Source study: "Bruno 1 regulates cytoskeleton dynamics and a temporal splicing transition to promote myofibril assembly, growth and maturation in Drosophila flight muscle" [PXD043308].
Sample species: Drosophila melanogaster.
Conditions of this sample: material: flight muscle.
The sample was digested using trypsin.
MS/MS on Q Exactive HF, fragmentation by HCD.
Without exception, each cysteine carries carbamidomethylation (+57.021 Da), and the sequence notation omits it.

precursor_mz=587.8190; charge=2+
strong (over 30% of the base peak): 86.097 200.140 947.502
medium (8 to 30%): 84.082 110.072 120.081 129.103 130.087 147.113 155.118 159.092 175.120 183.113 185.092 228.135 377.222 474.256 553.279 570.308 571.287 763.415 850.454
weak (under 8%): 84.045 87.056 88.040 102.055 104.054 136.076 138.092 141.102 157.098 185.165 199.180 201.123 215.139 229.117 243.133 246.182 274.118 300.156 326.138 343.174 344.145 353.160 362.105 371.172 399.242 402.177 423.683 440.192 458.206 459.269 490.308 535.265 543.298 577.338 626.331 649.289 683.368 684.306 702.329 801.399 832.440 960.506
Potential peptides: {"NLPSWSIMVK": "high"}
Chemical formula: C54H87N13O14S | Precursor mass error: +1.6 ppm | Share of listed intensity explained: 71% | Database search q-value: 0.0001 | Protein: V-type proton ATPase subunit a (Vha100-2, Q9VE75) | Position in protein: 289-298 | Organism: Drosophila melanogaster | Precursor neutral mass: 1173.623 Da | Residues whose order the peaks leave open: N1-L2
Fragment ions: a2 200.14; L/I immonium 86.10; y8 947.50; int. SI-H2O 183.11; y7 850.45; y8²⁺ 474.26; y6 763.42; y1 147.11; b2 228.14; y1-H2O 129.10; y3 377.22; W immonium 159.09; int. PS 185.09; int. PSWSI 571.29; K-NH3 immonium 84.08; y1-NH3 130.09; int. PS-CO 157.10; y2 246.18; y5 577.34; int. PSWS 458.21; int. PSWSIM 702.33; int. PSW-H2O 353.16; int. SI 201.12; int. PSW 371.17; M immonium 104.05; int. SW 274.12; a1 87.06; y4 490.31; y7-H2O 832.44